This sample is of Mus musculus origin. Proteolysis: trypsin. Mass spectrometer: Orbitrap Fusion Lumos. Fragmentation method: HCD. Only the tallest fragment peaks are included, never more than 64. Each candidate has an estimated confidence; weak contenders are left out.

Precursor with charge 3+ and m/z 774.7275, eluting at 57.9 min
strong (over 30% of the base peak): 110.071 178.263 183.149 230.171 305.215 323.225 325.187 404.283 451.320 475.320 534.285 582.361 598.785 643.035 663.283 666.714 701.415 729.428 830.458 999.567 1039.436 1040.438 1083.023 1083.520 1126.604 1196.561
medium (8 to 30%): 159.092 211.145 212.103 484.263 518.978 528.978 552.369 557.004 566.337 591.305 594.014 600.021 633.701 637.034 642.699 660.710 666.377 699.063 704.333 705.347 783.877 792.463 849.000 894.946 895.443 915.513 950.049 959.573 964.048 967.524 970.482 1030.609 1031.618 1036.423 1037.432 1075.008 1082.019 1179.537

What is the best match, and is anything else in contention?
(+304.21)-NDGNYRGDPNWFMK(+304.21) [99%]

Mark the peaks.
b8++ at 598.785, y1+ at 451.320, y6+ at 1126.604, y2+ at 582.361, y3+ at 729.428, b2+ at 534.285, b8+ at 1196.561, whole tag at 305.215, b8-NH3+ at 1179.537, y12++ isotope at 895.443, b4+ at 705.347, immonium W at 159.092, b3+ at 591.305, y12++ at 894.946, y4+ at 915.513, b10++ at 704.333